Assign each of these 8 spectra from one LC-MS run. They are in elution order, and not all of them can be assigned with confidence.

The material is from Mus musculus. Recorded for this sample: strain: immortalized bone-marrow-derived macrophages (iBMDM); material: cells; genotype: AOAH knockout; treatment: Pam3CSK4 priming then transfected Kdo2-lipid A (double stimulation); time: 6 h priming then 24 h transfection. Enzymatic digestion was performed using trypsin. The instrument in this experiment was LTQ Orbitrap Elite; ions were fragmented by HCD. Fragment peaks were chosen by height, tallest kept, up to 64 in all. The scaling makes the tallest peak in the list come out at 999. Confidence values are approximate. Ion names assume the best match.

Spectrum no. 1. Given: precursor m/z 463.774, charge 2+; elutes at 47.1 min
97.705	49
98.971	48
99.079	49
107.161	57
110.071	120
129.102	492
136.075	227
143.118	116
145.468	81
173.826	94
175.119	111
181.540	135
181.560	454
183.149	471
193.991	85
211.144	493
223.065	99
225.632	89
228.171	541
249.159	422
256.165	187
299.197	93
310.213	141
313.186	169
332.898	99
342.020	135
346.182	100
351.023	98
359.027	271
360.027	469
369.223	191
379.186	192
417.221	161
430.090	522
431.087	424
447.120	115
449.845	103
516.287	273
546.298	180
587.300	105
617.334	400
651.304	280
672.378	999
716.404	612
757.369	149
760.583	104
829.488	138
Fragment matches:
175.12  y1
183.15  a2
211.14  b2
310.21  b3
546.30  y5
617.33  y6
716.40  y7
829.49  y8
Best match: PLVAGTVNR (99%)

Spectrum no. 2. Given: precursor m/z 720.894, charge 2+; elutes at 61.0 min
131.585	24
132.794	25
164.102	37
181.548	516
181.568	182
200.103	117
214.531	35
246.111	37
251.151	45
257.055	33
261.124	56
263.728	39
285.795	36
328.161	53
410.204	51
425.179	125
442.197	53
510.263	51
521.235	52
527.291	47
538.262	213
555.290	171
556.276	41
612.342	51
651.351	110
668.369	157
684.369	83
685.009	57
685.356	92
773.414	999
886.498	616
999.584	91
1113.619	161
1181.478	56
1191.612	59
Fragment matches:
200.10  b3
328.16  b4
425.18  b5-NH3
527.29  a6
538.26  b6-NH3
555.29  b6
612.34  y13-H2O++
651.35  b7-NH3
668.37  b7
773.41  y9
886.50  y10
999.58  y11
1113.62  y12
Best match: GAAQNIIPASTGAAKA (90%)

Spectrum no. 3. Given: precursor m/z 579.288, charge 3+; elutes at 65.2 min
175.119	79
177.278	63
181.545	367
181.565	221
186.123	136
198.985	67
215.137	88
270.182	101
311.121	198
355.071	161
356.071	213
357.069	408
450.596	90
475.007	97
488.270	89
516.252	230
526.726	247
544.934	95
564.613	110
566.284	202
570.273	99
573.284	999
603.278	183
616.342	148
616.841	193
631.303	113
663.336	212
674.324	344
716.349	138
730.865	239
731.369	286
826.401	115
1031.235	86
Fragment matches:
175.12  y1
566.28  y9++
573.28  parent-H2O+++
603.28  y5
674.32  y11++
716.35  y6
730.87  y12++
731.37  y12++ isotope
Best match: QFLSETEK[Carbamidomethyl]LSPEDR (25%); QFLSETE[Carbamidomethyl]KLSPEDR (15%); other (60%)
Localization is not certain.

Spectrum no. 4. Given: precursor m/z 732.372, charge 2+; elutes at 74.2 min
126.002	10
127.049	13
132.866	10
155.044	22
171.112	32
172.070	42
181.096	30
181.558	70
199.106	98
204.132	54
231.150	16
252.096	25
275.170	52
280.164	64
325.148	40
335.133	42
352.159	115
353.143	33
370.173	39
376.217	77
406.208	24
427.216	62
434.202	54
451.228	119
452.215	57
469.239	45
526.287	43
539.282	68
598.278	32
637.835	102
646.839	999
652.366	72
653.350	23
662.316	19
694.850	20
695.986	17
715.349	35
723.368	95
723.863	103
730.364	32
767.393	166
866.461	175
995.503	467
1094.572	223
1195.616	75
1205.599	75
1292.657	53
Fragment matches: nothing assigned
Best match: unknown

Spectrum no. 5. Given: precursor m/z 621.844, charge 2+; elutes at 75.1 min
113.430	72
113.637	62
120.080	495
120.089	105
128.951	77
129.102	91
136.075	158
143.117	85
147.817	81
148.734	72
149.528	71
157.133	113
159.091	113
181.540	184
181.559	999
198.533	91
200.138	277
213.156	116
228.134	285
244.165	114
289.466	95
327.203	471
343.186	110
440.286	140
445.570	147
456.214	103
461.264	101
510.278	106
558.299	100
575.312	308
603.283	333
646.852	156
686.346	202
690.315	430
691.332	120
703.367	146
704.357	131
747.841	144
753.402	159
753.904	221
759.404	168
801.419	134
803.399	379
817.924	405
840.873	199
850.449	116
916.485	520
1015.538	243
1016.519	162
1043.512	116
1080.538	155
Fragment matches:
200.14  a2
228.13  b2
327.20  b3
440.29  b4
603.28  y6
690.32  y7
803.40  y8
916.49  y9
Best match: NLVLLSGANEGR (90%)

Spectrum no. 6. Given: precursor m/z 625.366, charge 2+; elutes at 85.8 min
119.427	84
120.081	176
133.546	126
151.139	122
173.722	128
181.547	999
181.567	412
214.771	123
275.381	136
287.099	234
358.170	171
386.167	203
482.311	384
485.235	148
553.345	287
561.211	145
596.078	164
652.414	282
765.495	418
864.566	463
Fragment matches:
287.10  b3
358.17  a4
386.17  b4
482.31  y4
485.24  b5
553.35  y5
652.41  y6
765.50  y7
864.57  y8
Best match: [Carbamidomethyl]-GDGVVLVAPPLR (60%); GD[Carbamidomethyl]GVVLVAPPLR (10%); other (30%)
Localization is not certain.

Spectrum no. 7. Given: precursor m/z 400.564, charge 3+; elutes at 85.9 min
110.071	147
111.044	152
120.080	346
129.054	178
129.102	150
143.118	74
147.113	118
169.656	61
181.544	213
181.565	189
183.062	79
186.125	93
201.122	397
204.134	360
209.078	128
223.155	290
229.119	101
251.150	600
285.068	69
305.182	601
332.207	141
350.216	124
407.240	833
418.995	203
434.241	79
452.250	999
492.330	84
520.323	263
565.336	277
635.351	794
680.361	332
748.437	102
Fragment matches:
110.07  immonium H
120.08  immonium F
129.10  y1-H2O
147.11  y1
186.13  y2-H2O
201.12  ID-CO internal
204.13  y2
223.16  a2
229.12  ID internal
251.15  b2
305.18  y3
332.21  b3-H2O
350.22  b3
407.24  b4
434.24  y4-H2O
452.25  y4
492.33  a5
520.32  b5
565.34  y5
635.35  b6
680.36  y6
748.44  b7
Best match: HLVGIDIFTGK (99%)

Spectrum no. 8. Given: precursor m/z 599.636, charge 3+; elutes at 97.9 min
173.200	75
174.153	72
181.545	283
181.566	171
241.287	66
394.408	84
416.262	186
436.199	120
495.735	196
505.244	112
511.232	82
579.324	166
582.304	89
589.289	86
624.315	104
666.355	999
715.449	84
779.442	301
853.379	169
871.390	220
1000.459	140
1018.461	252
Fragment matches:
416.26  y3
436.20  b8++
579.32  y4
624.32  b6-H2O
666.36  y5
779.44  y6
853.38  b8-H2O
871.39  b8
1018.46  b9
Best match: EGGRELNDFISYLQR (90%)